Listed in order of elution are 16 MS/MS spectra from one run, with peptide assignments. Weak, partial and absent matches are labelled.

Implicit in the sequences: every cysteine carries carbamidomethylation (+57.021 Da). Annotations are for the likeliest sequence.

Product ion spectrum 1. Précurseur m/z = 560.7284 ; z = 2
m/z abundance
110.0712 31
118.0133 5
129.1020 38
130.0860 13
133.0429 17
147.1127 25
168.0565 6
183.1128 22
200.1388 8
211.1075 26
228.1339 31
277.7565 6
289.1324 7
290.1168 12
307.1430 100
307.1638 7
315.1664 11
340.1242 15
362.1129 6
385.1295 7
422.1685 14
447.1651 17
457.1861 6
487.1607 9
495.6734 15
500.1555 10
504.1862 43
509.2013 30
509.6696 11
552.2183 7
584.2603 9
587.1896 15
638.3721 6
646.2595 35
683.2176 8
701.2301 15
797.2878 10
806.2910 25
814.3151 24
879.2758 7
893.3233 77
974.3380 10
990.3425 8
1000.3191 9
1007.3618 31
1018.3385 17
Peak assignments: [(147.1127, "y1 +K"), (307.1430, "y2 +C"), (422.1685, "y3 +D"), (509.2013, "y4 +S"), (646.2595, "y5 +H"), (806.2910, "y6 +C"), (893.3233, "y7 +S"), (447.1651, "y7^2"), (1007.3618, "y8 +N"), (504.1862, "y8^2"), (228.1339, "b2 +LN"), (315.1664, "b3 +S"), (814.3151, "b7"), (974.3380, "b8 +C"), (129.1020, "y1-H2O"), (130.0860, "y1-NH3"), (289.1324, "y2-H2O"), (290.1168, "y2-NH3"), (990.3425, "y8-NH3"), (495.6734, "y8-NH3^2"), (211.1075, "b2-NH3"), (457.1861, "b4-H2O"), (797.2878, "b7-NH3"), (200.1388, "a2"), (552.2183, "precursor-NH3^2"), (340.1242, "int HSD"), (362.1129, "int NSC"), (385.1295, "int SCH"), (500.1555, "int CHSD"), (110.0712, "immonium H"), (133.0429, "immonium C(cam)")]
ID: LNSCHSDCK
Estimated probability: 99%

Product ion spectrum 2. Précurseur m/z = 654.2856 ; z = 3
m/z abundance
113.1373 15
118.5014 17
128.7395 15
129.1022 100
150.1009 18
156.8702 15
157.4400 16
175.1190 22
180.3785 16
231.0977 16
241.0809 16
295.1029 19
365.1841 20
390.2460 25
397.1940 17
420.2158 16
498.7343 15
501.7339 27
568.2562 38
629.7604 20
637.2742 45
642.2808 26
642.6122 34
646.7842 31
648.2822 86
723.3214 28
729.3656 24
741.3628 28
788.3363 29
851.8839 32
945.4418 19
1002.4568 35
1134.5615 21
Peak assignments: [(175.1190, "y1 +R"), (390.2460, "y3 +SK"), (729.3656, "y6 +DSH"), (365.1841, "y6^2"), (945.4418, "y8 +SE"), (1002.4568, "y9 +G"), (501.7339, "y9^2"), (723.3214, "y13^2"), (851.8839, "y15^2 +KE"), (568.2562, "y15^3"), (241.0809, "b2-H2O"), (231.0977, "a2"), (648.2822, "precursor-H2O^3")]
ID: EEKEEEGQGSEDSHSKR
Estimated probability: 90%

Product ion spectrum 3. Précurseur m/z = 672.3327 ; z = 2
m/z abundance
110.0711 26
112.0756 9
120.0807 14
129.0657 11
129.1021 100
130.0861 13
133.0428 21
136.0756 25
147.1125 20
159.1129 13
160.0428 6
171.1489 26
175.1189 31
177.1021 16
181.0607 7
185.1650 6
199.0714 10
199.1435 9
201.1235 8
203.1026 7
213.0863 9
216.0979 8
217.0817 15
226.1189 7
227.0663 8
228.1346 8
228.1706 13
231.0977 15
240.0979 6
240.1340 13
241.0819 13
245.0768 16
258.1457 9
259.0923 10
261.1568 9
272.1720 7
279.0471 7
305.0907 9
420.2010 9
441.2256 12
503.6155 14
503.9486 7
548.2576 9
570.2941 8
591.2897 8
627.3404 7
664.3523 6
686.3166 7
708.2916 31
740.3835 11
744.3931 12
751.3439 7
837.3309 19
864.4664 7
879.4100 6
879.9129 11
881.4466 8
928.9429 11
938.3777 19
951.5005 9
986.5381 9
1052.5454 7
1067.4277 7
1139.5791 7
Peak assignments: [(147.1125, "y1 +K"), (261.1568, "y3 +GG"), (744.3931, "y8"), (881.4466, "y9 +H"), (441.2256, "y9^2"), (129.1021, "y1-H2O"), (130.0861, "y1-NH3"), (110.0711, "immonium H"), (136.0756, "immonium Y")]
ID: VAYEHGSPLEGGK
Estimated probability: 90%

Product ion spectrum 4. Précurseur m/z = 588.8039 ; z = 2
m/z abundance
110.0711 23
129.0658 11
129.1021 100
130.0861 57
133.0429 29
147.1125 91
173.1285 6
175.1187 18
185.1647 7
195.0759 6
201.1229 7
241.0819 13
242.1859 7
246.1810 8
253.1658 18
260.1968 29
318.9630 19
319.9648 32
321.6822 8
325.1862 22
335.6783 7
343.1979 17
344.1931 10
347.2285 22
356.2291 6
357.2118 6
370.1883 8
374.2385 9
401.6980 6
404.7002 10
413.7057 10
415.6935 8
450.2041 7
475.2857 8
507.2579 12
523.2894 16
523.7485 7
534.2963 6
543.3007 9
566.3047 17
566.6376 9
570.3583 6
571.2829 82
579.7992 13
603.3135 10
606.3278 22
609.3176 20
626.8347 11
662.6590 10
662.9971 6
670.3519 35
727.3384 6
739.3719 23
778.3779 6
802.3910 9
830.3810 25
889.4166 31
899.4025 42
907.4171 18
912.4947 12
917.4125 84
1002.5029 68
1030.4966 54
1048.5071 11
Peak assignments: [(147.1125, "y1 +K"), (260.1968, "y2 +L"), (347.2285, "y3 +S"), (507.2579, "y4 +C"), (606.3278, "y5 +V"), (778.3779, "y7 +GD"), (907.4171, "y8 +E"), (571.2829, "b5"), (670.3519, "b6 +V"), (335.6783, "b6^2"), (830.3810, "b7 +C"), (415.6935, "b7^2"), (917.4125, "b8 +S"), (1030.4966, "b9 +L"), (129.1021, "y1-H2O"), (130.0861, "y1-NH3"), (242.1859, "y2-H2O"), (523.7485, "y9-NH3^2"), (253.1658, "b2-NH3"), (899.4025, "b8-H2O"), (450.2041, "b8-H2O^2"), (802.3910, "a7"), (889.4166, "a8"), (1002.5029, "a9"), (579.7992, "precursor-H2O^2"), (173.1285, "int SL-CO"), (201.1229, "int SL"), (133.0429, "immonium C(cam)")]
ID: LREGDVCSLK
Estimated probability: 99%

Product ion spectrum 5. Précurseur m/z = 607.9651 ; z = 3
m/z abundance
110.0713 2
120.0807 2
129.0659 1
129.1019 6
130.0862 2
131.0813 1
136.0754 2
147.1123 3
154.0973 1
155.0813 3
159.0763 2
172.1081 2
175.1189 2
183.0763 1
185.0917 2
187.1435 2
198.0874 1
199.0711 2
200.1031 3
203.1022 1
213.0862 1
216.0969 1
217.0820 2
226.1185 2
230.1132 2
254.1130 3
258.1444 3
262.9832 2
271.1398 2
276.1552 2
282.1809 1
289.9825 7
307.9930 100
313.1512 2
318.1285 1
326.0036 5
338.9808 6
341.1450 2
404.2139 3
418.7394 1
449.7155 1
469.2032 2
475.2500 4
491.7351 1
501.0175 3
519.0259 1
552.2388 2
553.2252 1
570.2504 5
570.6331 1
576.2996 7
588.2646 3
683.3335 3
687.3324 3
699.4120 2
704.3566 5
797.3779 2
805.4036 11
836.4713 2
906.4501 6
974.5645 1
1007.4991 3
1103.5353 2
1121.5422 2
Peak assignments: [(147.1123, "y1 +K"), (276.1552, "y2 +E"), (404.2139, "y3 +Q"), (475.2500, "y4 +A"), (576.2996, "y5 +T"), (704.3566, "y6 +Q"), (805.4036, "y7 +T"), (906.4501, "y8 +T"), (1007.4991, "y9 +T"), (1121.5422, "y10 +N"), (200.1031, "b2 +QA"), (271.1398, "b3 +A"), (588.2646, "b6 +SET"), (129.1019, "y1-H2O"), (130.0862, "y1-NH3"), (258.1444, "y2-H2O"), (687.3324, "y6-NH3"), (1103.5353, "y10-H2O"), (183.0763, "b2-NH3"), (254.1130, "b3-NH3"), (341.1450, "b4-NH3"), (469.2032, "b5-H2O"), (570.2504, "b6-H2O"), (683.3335, "b7-H2O"), (797.3779, "b8-H2O"), (172.1081, "a2"), (230.1132, "int AAS"), (318.1285, "int SET")]
ID: QAASETLNTTTQTAQEK
Estimated probability: 99%

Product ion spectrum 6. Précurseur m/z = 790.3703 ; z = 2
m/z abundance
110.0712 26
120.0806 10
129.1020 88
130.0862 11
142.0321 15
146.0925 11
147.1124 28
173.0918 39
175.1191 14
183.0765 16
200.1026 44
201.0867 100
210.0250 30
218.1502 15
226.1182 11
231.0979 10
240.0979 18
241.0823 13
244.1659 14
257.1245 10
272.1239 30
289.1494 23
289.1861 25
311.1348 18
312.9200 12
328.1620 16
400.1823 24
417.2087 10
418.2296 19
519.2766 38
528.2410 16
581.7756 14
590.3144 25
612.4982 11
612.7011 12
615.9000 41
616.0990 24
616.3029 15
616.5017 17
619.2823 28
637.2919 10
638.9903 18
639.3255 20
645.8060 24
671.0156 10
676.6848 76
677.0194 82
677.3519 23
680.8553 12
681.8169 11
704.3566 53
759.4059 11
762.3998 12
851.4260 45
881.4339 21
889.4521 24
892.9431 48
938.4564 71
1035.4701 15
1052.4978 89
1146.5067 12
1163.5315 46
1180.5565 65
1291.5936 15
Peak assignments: [(147.1124, "y1 +K"), (218.1502, "y2 +A"), (289.1861, "y3 +A"), (418.2296, "y4 +E"), (519.2766, "y5 +T"), (590.3144, "y6 +A"), (704.3566, "y7 +N"), (851.4260, "y8 +F"), (938.4564, "y9 +S"), (1052.4978, "y10 +N"), (1180.5565, "y11 +Q"), (201.0867, "b2 +AE"), (272.1239, "b3 +A"), (400.1823, "b4 +Q"), (528.2410, "b5 +Q"), (129.1020, "y1-H2O"), (130.0862, "y1-NH3"), (417.2087, "y8-H2O^2"), (1035.4701, "y10-NH3"), (1163.5315, "y11-NH3"), (581.7756, "y11-H2O^2"), (1291.5936, "y12-NH3"), (645.8060, "y12-H2O^2"), (681.8169, "y13-NH3^2"), (183.0765, "b2-H2O"), (173.0918, "a2"), (200.1026, "int AQ"), (231.0979, "int TE"), (257.1245, "int QQ"), (328.1620, "int AQQ"), (120.0806, "immonium F")]
ID: AEAQQNSFNATEAAK
Estimated probability: 99%

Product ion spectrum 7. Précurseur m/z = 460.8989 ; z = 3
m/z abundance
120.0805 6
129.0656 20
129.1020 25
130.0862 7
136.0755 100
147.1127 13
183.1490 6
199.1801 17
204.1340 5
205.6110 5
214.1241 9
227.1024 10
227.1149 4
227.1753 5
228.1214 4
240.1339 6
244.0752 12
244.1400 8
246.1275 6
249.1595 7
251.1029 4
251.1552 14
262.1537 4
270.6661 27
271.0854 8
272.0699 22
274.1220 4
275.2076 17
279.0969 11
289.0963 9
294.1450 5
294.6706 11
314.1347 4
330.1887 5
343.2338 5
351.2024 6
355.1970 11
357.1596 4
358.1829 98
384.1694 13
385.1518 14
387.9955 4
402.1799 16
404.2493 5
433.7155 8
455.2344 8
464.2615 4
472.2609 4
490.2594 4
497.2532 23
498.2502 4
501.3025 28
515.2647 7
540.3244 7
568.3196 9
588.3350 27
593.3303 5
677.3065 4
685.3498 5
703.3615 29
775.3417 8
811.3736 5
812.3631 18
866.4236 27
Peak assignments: [(147.1127, "y1 +K"), (275.2076, "y2 +K"), (404.2493, "y3 +E"), (501.3025, "y4 +P"), (251.1552, "y4^2"), (588.3350, "y5 +S"), (294.6706, "y5^2"), (703.3615, "y6 +D"), (866.4236, "y7 +Y"), (433.7155, "y7^2"), (490.2594, "y8^2 +I"), (289.0963, "b2 +QC"), (402.1799, "b3 +L"), (515.2647, "b4 +I"), (129.1020, "y1-H2O"), (130.0862, "y1-NH3"), (685.3498, "y6-H2O"), (271.0854, "b2-H2O"), (272.0699, "b2-NH3"), (384.1694, "b3-H2O"), (385.1518, "b3-NH3"), (497.2532, "b4-H2O"), (775.3417, "b6-H2O"), (199.1801, "int LI-CO"), (227.1024, "int PE"), (227.1753, "int LI"), (246.1275, "int CL-CO"), (251.1029, "int YD-CO"), (274.1220, "int CL"), (279.0969, "int YD"), (314.1347, "int SPE"), (355.1970, "int PEK"), (136.0755, "immonium Y")]
ID: QCLIYDSPEKK
Estimated probability: 99%

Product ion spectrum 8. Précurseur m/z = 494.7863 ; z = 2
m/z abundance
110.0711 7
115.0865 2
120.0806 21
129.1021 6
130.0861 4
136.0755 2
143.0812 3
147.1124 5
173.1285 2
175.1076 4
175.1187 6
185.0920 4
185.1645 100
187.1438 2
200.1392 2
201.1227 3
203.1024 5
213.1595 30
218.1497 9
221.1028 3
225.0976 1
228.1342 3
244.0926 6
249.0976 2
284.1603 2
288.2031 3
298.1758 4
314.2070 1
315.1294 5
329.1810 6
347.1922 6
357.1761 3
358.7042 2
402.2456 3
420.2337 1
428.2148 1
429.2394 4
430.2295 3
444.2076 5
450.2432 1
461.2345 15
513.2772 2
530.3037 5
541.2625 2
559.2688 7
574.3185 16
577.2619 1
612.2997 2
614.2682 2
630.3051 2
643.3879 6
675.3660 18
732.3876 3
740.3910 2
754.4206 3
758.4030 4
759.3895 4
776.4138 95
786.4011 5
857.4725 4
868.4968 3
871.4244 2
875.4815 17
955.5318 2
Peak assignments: [(147.1124, "y1 +K"), (218.1497, "y2 +A"), (347.1922, "y3 +E"), (461.2345, "y4 +N"), (574.3185, "y5 +L"), (675.3660, "y6 +T"), (776.4138, "y7 +T"), (875.4815, "y8 +V"), (213.1595, "b2 +IV"), (314.2070, "b3 +T"), (129.1021, "y1-H2O"), (130.0861, "y1-NH3"), (200.1392, "y2-H2O"), (201.1227, "y2-NH3"), (329.1810, "y3-H2O"), (444.2076, "y4-NH3"), (758.4030, "y7-H2O"), (759.3895, "y7-NH3"), (857.4725, "y8-H2O"), (429.2394, "y8-H2O^2"), (185.1645, "a2"), (175.1076, "int TT-CO"), (185.0920, "int TT-H2O"), (203.1024, "int TT"), (228.1342, "int LN"), (244.0926, "int NE"), (315.1294, "int NEA"), (357.1761, "int LNE"), (428.2148, "int LNEA"), (430.2295, "int TTLN")]
ID: IVTTLNEAK
Estimated probability: 99%

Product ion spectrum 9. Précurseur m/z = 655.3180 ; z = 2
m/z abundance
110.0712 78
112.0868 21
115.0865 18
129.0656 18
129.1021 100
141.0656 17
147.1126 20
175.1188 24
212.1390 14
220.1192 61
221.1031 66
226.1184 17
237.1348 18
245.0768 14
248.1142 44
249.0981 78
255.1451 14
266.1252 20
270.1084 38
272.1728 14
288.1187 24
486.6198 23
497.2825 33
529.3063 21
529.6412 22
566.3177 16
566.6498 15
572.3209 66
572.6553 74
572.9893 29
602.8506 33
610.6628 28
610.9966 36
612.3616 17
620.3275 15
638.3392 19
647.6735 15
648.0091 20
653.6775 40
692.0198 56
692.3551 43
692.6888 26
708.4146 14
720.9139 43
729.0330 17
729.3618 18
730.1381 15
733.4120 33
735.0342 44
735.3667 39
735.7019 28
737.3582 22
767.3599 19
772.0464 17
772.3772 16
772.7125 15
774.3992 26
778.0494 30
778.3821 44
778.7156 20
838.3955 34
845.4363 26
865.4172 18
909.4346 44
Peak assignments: [(147.1126, "y1 +K"), (620.3275, "y6"), (767.3599, "y7 +M(+15.99)"), (838.3955, "y8 +A"), (909.4346, "y9 +A"), (288.1187, "b3 +ASE"), (129.1021, "y1-H2O"), (774.3992, "y8-CH4SO"), (845.4363, "y9-CH4SO"), (141.0656, "b2-H2O"), (270.1084, "b3-H2O")]
ID: ASELAAM(+15.99)SVDTAK
Estimated probability: 90%

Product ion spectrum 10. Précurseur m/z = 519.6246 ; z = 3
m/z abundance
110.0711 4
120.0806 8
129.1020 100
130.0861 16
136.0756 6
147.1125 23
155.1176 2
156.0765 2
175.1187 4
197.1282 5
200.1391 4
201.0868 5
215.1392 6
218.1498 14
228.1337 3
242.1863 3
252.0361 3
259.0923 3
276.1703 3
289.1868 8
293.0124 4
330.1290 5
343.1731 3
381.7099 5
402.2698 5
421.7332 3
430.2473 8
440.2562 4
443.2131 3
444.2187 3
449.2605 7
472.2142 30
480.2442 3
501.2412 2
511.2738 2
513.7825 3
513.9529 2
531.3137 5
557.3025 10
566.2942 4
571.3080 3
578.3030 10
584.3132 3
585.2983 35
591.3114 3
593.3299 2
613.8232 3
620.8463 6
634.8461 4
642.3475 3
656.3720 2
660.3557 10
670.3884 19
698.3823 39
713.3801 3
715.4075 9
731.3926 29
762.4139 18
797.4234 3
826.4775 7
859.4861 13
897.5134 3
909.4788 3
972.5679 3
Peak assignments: [(147.1125, "y1 +K"), (218.1498, "y2 +A"), (289.1868, "y3 +A"), (402.2698, "y4 +I"), (531.3137, "y5 +E"), (660.3557, "y6 +E"), (731.3926, "y7 +A"), (859.4861, "y8 +K"), (430.2473, "y8^2"), (972.5679, "y9 +L"), (343.1731, "b3 +RGE"), (472.2142, "b4 +E"), (585.2983, "b5 +I"), (698.3823, "b6 +L"), (826.4775, "b7 +K"), (897.5134, "b8 +A"), (449.2605, "b8^2"), (513.7825, "b9^2 +E"), (578.3030, "b10^2 +E"), (634.8461, "b11^2 +I"), (129.1020, "y1-H2O"), (130.0861, "y1-NH3"), (200.1391, "y2-H2O"), (642.3475, "y6-H2O"), (713.3801, "y7-H2O"), (421.7332, "y8-NH3^2"), (440.2562, "b8-H2O^2"), (444.2187, "a4"), (557.3025, "a5"), (670.3884, "a6"), (513.9529, "precursor-NH3^3"), (201.0868, "int AE"), (242.1863, "int LK"), (259.0923, "int EE"), (330.1290, "int AEE"), (443.2131, "int AEEI")]
ID: RGEEILKAEEIAAK
Estimated probability: 99%

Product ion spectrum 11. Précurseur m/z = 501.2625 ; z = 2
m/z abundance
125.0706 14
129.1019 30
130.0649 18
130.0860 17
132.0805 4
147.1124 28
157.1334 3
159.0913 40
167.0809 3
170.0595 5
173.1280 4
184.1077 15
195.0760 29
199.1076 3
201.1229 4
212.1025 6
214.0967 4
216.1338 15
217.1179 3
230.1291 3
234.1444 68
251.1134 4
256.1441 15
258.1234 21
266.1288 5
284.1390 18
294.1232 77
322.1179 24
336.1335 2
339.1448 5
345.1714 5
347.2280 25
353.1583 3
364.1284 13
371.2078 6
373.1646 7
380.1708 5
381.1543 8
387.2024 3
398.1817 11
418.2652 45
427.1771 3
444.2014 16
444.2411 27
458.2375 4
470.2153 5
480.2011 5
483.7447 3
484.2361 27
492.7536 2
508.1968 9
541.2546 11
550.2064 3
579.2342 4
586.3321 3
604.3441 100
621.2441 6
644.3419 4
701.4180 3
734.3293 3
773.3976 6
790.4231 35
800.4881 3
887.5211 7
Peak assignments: [(147.1124, "y1 +K"), (234.1444, "y2 +S"), (347.2280, "y3 +I"), (418.2652, "y4 +A"), (604.3441, "y5 +W"), (790.4231, "y6 +W"), (444.2411, "y7^2 +P"), (212.1025, "b2 +NP"), (398.1817, "b3 +W"), (129.1019, "y1-H2O"), (130.0860, "y1-NH3"), (216.1338, "y2-H2O"), (217.1179, "y2-NH3"), (201.1229, "y4-NH3^2"), (586.3321, "y5-H2O"), (773.3976, "y6-NH3"), (387.2024, "y6-NH3^2"), (195.0760, "b2-NH3"), (380.1708, "b3-H2O"), (381.1543, "b3-NH3"), (184.1077, "a2"), (492.7536, "precursor-NH3^2"), (230.1291, "int WA-CO"), (256.1441, "int PW-CO"), (258.1234, "int WA"), (284.1390, "int PW"), (345.1714, "int WW-CO"), (371.2078, "int WAI"), (373.1646, "int WW"), (444.2014, "int WWA"), (458.2375, "int WAIS"), (470.2153, "int PWW"), (541.2546, "int PWWA"), (159.0913, "immonium W")]
ID: NPWWAISK
Estimated probability: 99%

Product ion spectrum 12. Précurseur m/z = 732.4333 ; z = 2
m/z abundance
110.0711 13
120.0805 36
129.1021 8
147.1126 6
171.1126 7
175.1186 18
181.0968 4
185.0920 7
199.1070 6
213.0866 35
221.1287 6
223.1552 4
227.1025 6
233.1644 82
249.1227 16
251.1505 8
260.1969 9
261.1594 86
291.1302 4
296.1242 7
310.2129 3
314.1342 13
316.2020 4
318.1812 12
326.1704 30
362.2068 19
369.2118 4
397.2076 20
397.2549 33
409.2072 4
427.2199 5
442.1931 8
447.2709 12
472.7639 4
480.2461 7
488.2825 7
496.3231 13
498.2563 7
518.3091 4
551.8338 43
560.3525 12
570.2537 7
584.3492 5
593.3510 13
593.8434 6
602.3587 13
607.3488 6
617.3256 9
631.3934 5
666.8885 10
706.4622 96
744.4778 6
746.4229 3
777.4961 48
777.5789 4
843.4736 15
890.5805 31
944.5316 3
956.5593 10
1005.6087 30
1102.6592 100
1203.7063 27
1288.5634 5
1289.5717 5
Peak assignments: [(147.1126, "y1 +K"), (260.1969, "y2 +L"), (397.2549, "y3 +H"), (496.3231, "y4 +V"), (706.4622, "y6 +PI"), (777.4961, "y7 +A"), (890.5805, "y8 +L"), (1005.6087, "y9 +D"), (1102.6592, "y10 +P"), (551.8338, "y10^2"), (1203.7063, "y11 +T"), (602.3587, "y11^2"), (261.1594, "b2 +IF"), (362.2068, "b3 +T"), (129.1021, "y1-H2O"), (593.3510, "y11-H2O^2"), (666.8885, "y12-H2O^2"), (233.1644, "a2"), (171.1126, "int TP-CO"), (181.0968, "int TP-H2O"), (185.0920, "int PD-CO"), (199.1070, "int TP"), (213.0866, "int PD"), (221.1287, "int FT-CO"), (223.1552, "int HL-CO"), (249.1227, "int FT"), (251.1505, "int HL"), (296.1242, "int TPD-H2O"), (310.2129, "int PIV"), (314.1342, "int TPD"), (326.1704, "int PDL"), (397.2076, "int PDLA"), (427.2199, "int TPDL"), (447.2709, "int PIVH"), (560.3525, "int PIVHL"), (110.0711, "immonium H"), (120.0805, "immonium F")]
ID: IFTPDLAPIVHLK
Estimated probability: 99%

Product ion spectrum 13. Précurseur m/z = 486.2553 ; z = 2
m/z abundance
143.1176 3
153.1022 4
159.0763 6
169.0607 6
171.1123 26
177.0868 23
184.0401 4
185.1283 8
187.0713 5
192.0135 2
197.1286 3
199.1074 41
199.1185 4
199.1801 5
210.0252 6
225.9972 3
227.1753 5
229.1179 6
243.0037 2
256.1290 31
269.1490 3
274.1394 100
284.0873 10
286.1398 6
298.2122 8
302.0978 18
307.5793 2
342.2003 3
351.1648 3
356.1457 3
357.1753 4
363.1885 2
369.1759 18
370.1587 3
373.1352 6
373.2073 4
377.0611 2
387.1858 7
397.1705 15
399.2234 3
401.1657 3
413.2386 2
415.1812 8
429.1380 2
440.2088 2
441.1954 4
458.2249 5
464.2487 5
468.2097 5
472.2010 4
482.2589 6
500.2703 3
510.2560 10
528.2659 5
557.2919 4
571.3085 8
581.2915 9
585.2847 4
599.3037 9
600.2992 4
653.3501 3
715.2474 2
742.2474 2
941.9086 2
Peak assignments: [(274.1394, "b3 +TTA"), (373.2073, "b4 +V"), (599.3037, "b6 +PE"), (256.1290, "b3-H2O"), (581.2915, "b6-H2O"), (571.3085, "a6"), (356.1457, "int EPE")]
ID: TTAVPEPEK
Estimated probability: 70%

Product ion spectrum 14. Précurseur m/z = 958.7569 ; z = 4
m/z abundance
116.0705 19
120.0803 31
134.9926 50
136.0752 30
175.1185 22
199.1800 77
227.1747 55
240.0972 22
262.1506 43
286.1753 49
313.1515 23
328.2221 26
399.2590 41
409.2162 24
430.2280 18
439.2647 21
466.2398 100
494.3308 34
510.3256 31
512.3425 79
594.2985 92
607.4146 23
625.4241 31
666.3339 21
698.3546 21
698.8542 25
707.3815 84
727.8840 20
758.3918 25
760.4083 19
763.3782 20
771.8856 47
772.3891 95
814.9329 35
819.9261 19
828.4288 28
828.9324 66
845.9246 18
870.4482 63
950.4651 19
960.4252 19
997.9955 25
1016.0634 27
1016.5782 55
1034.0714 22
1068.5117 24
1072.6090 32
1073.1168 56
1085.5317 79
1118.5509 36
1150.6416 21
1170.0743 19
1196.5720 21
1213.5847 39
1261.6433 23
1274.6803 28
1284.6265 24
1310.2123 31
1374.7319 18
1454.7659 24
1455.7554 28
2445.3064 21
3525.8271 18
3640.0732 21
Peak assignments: [(175.1185, "y1 +R"), (262.1506, "y2 +S"), (409.2162, "y3 +F"), (466.2398, "y4 +G"), (594.2985, "y5 +Q"), (707.3815, "y6 +L"), (870.4482, "y7 +Y"), (1085.5317, "y9 +QS"), (1213.5847, "y10 +Q"), (1284.6265, "y11 +A"), (227.1747, "b2 +LI"), (328.2221, "b3 +T"), (512.3425, "b5 +LA"), (625.4241, "b6 +I"), (1016.0634, "b18^2"), (1072.6090, "b19^2 +L"), (1274.6803, "b23^2"), (1310.2123, "b24^2 +A"), (1068.5117, "y9-NH3"), (1196.5720, "y10-NH3"), (494.3308, "b5-H2O"), (607.4146, "b6-H2O"), (1150.6416, "b21-H2O^2"), (199.1800, "a2"), (286.1753, "int TLA"), (399.2590, "int ITLA"), (439.2647, "int PVNK"), (120.0803, "immonium F"), (136.0752, "immonium Y"), (1073.1168, "b19^2 M+1")]
ID: LITLAIPVNKPGRFESFFLSSTEAQQSYLQGFSR
Estimated probability: 90%

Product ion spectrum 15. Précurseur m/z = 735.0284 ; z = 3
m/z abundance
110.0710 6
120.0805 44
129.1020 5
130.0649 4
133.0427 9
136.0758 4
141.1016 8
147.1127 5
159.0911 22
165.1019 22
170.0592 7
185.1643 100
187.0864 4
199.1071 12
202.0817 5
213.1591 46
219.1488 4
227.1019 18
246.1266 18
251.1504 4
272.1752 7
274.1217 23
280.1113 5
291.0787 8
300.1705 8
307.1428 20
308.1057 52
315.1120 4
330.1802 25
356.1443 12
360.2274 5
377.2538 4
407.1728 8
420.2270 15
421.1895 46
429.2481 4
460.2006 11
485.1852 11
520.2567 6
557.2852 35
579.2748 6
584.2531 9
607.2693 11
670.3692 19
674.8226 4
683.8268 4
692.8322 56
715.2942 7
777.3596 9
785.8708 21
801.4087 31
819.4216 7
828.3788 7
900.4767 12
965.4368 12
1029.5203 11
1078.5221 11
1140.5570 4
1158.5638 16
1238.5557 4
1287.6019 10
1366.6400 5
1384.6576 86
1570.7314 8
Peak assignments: [(147.1127, "y1 +K"), (307.1428, "y2 +C"), (420.2270, "y3 +L"), (557.2852, "y4 +H"), (670.3692, "y5 +I"), (801.4087, "y6 +M"), (900.4767, "y7 +V"), (1029.5203, "y8 +E"), (1158.5638, "y9 +E"), (1287.6019, "y10 +E"), (1384.6576, "y11 +P"), (692.8322, "y11^2"), (1570.7314, "y12 +W"), (785.8708, "y12^2"), (213.1591, "b2 +LV"), (360.2274, "b3 +F"), (520.2567, "b4 +C"), (819.4216, "b6 +LW"), (129.1020, "y1-H2O"), (1140.5570, "y9-H2O"), (1366.6400, "y11-H2O"), (683.8268, "y11-H2O^2"), (777.3596, "y12-NH3^2"), (185.1643, "a2"), (199.1071, "int PE-CO"), (227.1019, "int PE"), (246.1266, "int CL-CO"), (251.1504, "int IH"), (272.1752, "int LW-CO"), (274.1217, "int CL"), (280.1113, "int FC-CO"), (300.1705, "int LW"), (308.1057, "int FC"), (356.1443, "int PEE"), (407.1728, "int VFC"), (421.1895, "int FCL"), (460.2006, "int CLW"), (485.1852, "int PEEE"), (584.2531, "int PEEEV"), (607.2693, "int FCLW"), (715.2942, "int PEEEVM"), (110.0710, "immonium H"), (120.0805, "immonium F"), (133.0427, "immonium C(cam)"), (159.0911, "immonium W")]
ID: LVFCLWPEEEVMIHLCK
Estimated probability: 99%

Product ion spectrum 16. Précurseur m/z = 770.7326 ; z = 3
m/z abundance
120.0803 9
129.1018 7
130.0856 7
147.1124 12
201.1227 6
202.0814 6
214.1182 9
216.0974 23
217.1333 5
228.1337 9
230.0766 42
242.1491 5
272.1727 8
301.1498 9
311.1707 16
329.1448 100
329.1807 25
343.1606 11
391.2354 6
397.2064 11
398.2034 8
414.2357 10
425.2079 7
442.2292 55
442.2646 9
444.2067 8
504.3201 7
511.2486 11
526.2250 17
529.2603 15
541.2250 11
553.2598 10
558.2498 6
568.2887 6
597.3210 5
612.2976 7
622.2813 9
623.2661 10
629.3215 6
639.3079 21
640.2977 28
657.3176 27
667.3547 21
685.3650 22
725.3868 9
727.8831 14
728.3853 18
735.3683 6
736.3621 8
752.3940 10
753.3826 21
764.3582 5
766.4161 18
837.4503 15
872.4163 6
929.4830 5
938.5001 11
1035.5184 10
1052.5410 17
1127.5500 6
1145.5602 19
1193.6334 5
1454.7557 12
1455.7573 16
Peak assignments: [(147.1124, "y1 +K"), (391.2354, "y3 +ML"), (504.3201, "y4 +L"), (766.4161, "y6 +FD"), (837.4503, "y7 +A"), (938.5001, "y8 +T"), (1052.5410, "y9 +N"), (685.3650, "b6"), (929.4830, "b8 +PF"), (1145.5602, "b10 +SE"), (129.1018, "y1-H2O"), (130.0856, "y1-NH3"), (1035.5184, "y9-NH3"), (568.2887, "b5-H2O"), (667.3547, "b6-H2O"), (1127.5500, "b10-H2O"), (311.1707, "int INT-H2O"), (329.1807, "int INT"), (444.2067, "int SEIN"), (120.0803, "immonium F")]
ID: FITHSVPFSEINTAFDLMLK
Estimated probability: 99%

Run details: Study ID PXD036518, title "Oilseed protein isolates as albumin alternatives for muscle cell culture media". The study tests bulk oilseed protein isolates from rapeseed, cottonseed and soybean as cheap replacements for recombinant albumin in serum-free media for bovine muscle stem cells. The isolates were characterized by shotgun proteomics to relate their protein composition to their function in culture. Sample details: organism: Glycine max; material: soybean protein isolate; extract: alkaline extraction, acid precipitation, soluble at pH 7.2, ultrafiltration 3 kDa. The sample was digested using trypsin. Fragment spectra were generated by HCD and measured on Orbitrap Exploris 480.